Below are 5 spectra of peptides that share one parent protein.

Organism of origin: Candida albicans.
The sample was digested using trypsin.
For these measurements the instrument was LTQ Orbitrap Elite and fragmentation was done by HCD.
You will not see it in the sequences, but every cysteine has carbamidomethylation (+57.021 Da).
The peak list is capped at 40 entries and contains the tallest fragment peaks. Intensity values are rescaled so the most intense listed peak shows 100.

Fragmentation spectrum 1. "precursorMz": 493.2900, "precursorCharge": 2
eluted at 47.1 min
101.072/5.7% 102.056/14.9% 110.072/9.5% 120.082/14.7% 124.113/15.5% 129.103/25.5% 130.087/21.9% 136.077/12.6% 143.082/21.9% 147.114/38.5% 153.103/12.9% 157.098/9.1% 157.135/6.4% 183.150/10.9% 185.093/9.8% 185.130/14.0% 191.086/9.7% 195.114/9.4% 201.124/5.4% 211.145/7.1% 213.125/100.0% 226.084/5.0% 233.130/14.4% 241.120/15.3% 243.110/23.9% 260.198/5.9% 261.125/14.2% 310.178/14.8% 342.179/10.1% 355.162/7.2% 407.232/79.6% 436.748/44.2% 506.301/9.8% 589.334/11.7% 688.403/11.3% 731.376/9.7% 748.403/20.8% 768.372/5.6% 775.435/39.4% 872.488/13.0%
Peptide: LPSVNNTIK
Probability: 99%
Also possible: none found
Annotation: 147.11 -> y1, 260.20 -> y2, 589.33 -> y5, 688.40 -> y6, 775.44 -> y7, 872.49 -> y8, 436.75 -> y8^2+, 211.15 -> b2, 129.10 -> y1-H2O, 130.09 -> y1-NH3, 183.15 -> a2

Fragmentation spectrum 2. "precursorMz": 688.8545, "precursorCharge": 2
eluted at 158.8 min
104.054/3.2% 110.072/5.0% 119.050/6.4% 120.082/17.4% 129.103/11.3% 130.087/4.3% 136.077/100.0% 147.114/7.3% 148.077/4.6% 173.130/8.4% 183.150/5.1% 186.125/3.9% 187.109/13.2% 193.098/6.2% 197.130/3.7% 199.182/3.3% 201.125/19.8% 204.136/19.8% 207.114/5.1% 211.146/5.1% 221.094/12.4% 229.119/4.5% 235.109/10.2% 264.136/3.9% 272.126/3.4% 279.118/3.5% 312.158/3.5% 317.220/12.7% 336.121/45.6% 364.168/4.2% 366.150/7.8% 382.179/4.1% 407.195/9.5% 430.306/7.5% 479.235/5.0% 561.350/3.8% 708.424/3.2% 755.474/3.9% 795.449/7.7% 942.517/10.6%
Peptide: YGDVFSFMLLGK
Probability: 99%
Also possible: none found
Annotation: 147.11 -> y1, 204.14 -> y2, 317.22 -> y3, 430.31 -> y4, 561.35 -> y5, 795.45 -> y7, 942.52 -> y8, 221.09 -> b2, 336.12 -> b3, 129.10 -> y1-H2O, 130.09 -> y1-NH3, 186.13 -> y2-H2O, 187.11 -> y2-NH3, 193.10 -> a2, 207.11 -> int(FS-CO), 235.11 -> int(FS), 272.13 -> int(GDV), 279.12 -> int(FM), 364.17 -> int(FSF-H2O), 366.15 -> int(SFM), 382.18 -> int(FSF), 479.24 -> int(SFML), 104.05 -> imm. M, 120.08 -> imm. F, 136.08 -> imm. Y

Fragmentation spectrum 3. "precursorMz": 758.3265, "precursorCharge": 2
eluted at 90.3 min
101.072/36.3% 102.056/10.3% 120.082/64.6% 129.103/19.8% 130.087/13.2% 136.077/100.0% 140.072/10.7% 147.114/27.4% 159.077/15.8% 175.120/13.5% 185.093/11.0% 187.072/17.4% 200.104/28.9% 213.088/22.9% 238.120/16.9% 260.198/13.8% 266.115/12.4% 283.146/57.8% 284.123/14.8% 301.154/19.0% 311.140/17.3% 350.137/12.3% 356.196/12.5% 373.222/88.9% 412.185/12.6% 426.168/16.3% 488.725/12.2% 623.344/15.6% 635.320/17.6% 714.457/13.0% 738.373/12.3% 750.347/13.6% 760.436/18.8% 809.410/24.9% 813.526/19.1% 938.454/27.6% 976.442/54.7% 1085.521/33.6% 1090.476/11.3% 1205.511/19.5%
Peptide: YFDNPEDFDPTR
Probability: 99%
Also possible: none found
Annotation: 175.12 -> y1, 373.22 -> y3, 635.32 -> y5, 750.35 -> y6, 976.44 -> y8, 488.73 -> y8^2+, 1090.48 -> y9, 1205.51 -> y10, 311.14 -> b2, 426.17 -> b3, 356.20 -> y3-NH3, 283.15 -> a2, 185.09 -> int(DP-CO), 213.09 -> int(DP), 102.06 -> imm. E, 120.08 -> imm. F, 136.08 -> imm. Y
Another precursor seems to contribute: ETAQFEADSFELK, 2+, precursor 757.86. Ions: 147.11 -> y1, 260.20 -> y2, 623.34 -> y5, 738.37 -> y6, 809.41 -> y7, 938.45 -> y8, 1085.52 -> y9

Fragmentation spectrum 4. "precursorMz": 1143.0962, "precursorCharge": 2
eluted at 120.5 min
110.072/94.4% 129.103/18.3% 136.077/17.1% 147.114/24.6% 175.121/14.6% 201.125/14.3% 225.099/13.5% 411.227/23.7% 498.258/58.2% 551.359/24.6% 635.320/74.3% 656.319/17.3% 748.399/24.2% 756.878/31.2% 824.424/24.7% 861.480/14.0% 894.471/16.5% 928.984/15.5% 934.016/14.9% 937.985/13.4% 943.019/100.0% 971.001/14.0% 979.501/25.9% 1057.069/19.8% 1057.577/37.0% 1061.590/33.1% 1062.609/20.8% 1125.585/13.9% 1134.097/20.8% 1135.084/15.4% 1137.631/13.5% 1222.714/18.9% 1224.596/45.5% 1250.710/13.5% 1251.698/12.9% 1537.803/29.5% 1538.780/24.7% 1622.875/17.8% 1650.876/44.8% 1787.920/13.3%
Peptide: GDIDPNRDLIDSLLIHSTYK
Probability: 99%
Also possible: none found
Annotation: 147.11 -> y1, 411.23 -> y3, 498.26 -> y4, 635.32 -> y5, 748.40 -> y6, 861.48 -> y7, 1061.59 -> y9, 943.02 -> y16^2+, 1057.07 -> y18^2+, 1224.60 -> b11, 656.32 -> b12^2+, 1537.80 -> b14, 1650.88 -> b15, 1787.92 -> b16, 894.47 -> b16^2+, 937.99 -> b17^2+, 129.10 -> y1-H2O, 934.02 -> y16-H2O^2+, 928.98 -> b17-H2O^2+, 979.50 -> b18-H2O^2+, 1622.88 -> a15, 1134.10 -> precursor-H2O^2+, 201.13 -> int(SL), 225.10 -> int(HS), 110.07 -> imm. H, 136.08 -> imm. Y, 1057.58 -> y18^2+ isotope

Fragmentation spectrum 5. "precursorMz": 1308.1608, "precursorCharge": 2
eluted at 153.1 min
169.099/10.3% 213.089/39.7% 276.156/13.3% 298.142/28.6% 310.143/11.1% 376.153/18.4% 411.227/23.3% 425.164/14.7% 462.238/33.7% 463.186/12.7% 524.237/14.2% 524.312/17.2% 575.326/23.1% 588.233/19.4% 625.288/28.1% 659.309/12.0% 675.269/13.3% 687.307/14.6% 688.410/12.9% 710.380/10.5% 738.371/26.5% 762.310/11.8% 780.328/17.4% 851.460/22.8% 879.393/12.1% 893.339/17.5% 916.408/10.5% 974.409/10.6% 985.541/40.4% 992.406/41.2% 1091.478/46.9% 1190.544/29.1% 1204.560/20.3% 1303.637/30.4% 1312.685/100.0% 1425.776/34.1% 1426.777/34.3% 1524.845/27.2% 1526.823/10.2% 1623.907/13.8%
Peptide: VPDPDYSSMVVLPTEPAEIIWEK
Probability: 99%
Also possible: none found
Annotation: 276.16 -> y2, 462.24 -> y3, 575.33 -> y4, 688.41 -> y5, 985.54 -> y8, 1312.69 -> y11, 1425.78 -> y12, 1524.85 -> y13, 1623.91 -> y14, 524.24 -> b5, 687.31 -> b6, 992.41 -> b9, 1091.48 -> b10, 1190.54 -> b11, 1303.64 -> b12, 974.41 -> b9-H2O, 659.31 -> a6, 169.10 -> int(PA), 213.09 -> int(PD), 298.14 -> int(EPA), 310.14 -> int(PDP), 376.15 -> int(PDY), 411.23 -> int(PAEI), 463.19 -> int(PDYS), 524.31 -> int(PAEII), 588.23 -> int(PDPDY), 625.29 -> int(PTEPAE), 675.27 -> int(PDPDYS), 1426.78 -> y12 isotope

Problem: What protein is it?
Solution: Lanosterol 14-alpha demethylase (ERG11, P10613).

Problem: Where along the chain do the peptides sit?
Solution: YGDVFSFMLLGK (79-90), GDIDPNRDLIDSLLIHSTYK (268-287), LPSVNNTIK (359-367), YFDNPEDFDPTR (415-426), VPDPDYSSMVVLPTEPAEIIWEK (500-522).

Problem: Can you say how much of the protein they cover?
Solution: Residues covered: 76; residues in the protein: 528; coverage: 14%.